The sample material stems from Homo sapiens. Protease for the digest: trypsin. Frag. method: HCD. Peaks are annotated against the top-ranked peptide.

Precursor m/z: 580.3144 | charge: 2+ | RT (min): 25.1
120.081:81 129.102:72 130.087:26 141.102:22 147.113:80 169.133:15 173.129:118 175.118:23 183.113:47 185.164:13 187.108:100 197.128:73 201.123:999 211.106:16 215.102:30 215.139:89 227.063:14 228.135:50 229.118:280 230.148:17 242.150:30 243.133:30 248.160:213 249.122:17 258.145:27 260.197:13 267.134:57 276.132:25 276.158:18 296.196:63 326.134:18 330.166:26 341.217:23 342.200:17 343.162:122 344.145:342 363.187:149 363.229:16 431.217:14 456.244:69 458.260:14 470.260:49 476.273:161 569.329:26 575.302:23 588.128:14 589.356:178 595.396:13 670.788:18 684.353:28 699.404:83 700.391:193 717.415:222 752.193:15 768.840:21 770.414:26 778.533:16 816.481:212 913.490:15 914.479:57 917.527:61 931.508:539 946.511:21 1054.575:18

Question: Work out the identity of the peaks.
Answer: 147.113 y1; 248.160 y2; 363.187 y3; 476.273 y4; 589.356 y5; 717.415 y6; 816.481 y7; 931.508 y8; 229.118 b2; 344.145 b3; 684.353 b6; 129.102 y1-H2O; 130.087 y1-NH3; 230.148 y2-H2O; 458.260 y4-H2O; 699.404 y6-H2O; 700.391 y6-NH3; 913.490 y8-H2O; 914.479 y8-NH3; 211.106 b2-H2O; 326.134 b3-H2O; 201.123 a2; 187.108 internal DV-CO; 215.102 internal DV; 228.135 internal VQ; 242.150 internal QL; 330.166 internal LDT; 341.217 internal VQL; 342.200 internal LLD; 343.162 internal DVQ; 456.244 internal LDVQ; 470.260 internal QLLD

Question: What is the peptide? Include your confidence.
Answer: N(+0.98)LDVQLLDTK (prob. 99%)

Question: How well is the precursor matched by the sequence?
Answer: +0.9 ppm, based on a calculated m/z of 580.3139.

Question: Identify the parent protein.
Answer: Nucleoprotein TPR (TPR, P12270), residues 868 to 877.

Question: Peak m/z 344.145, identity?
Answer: m/z 344.145: b3, the first 3 residues (NLD), charge 1+.

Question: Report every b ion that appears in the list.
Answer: b2, b3 and b6.